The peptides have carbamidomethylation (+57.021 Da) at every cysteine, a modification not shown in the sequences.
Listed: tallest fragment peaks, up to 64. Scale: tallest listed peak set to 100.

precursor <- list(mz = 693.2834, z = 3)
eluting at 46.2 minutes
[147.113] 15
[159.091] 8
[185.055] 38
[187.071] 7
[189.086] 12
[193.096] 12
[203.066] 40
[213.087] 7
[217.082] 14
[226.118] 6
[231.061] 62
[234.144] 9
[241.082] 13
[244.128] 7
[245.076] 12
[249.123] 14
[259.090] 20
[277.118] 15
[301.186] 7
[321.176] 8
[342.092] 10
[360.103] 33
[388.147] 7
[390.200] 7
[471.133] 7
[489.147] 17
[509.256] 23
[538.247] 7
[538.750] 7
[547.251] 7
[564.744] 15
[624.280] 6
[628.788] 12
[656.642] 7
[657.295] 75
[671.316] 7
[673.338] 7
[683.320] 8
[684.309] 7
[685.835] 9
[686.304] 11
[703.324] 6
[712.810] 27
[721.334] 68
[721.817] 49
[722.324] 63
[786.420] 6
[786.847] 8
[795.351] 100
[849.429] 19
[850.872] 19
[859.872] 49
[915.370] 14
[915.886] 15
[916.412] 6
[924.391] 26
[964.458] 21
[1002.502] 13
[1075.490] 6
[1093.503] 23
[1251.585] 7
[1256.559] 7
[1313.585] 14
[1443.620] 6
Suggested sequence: DDEEFEGYEDKPDTSSSK
Chance of being right: 99%
Runners-up: none
Modifications: none | Formula: C86H124N20O40 | Theoretical neutral mass: 2076.8284 Da | Bonds covered: 15 of 17 | Protein match: PAT complex subunit CCDC47 (CCDC47, Q96A33) | Location: 98-115 | Taxon: Homo sapiens | Residues the ladder does not order: T14-S15
Peak annotations: 147.113 is y1, 187.071 is int. EG, 189.086 is int. TS, 203.066 is a2, 213.087 is int. PD, 217.082 is int. DT, 231.061 is b2, 234.144 is y2, 244.128 is int. DK, 245.076 is int. DE, 249.123 is int. EF-CO, 277.118 is int. EF, 321.176 is y3, 342.092 is b3-H2O, 360.103 is b3, 390.200 is y4-H2O, 471.133 is b4-H2O, 489.147 is b4, 509.256 is y5, 538.247 is y10-H2O^2+, 538.750 is y10-H2O^2+ isotope, 547.251 is y10^2+, 624.280 is y6, 628.788 is y11^2+, 657.295 is y12^2+, 703.324 is y7-H2O, 712.810 is y13-H2O^2+, 721.334 is y7, 721.817 is y13^2+, 722.324 is y13^2+ isotope, 795.351 is y14^2+, 849.429 is y8, 850.872 is y15-H2O^2+, 859.872 is y15^2+, 915.886 is y16-NH3^2+, 924.391 is y16^2+, 964.458 is y9, 1075.490 is y10-H2O, 1093.503 is y10, 1256.559 is y11, 1313.585 is y12

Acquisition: Source species: Homo sapiens. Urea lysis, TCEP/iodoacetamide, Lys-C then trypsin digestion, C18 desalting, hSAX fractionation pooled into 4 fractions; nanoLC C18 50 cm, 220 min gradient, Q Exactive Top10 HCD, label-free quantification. The sample: strain: NB4; material: cells; medium: RPMI-1640; method: label-free nanoLC-MS/MS, Q Exactive, Top10 HCD. Acquired with HCD fragmentation.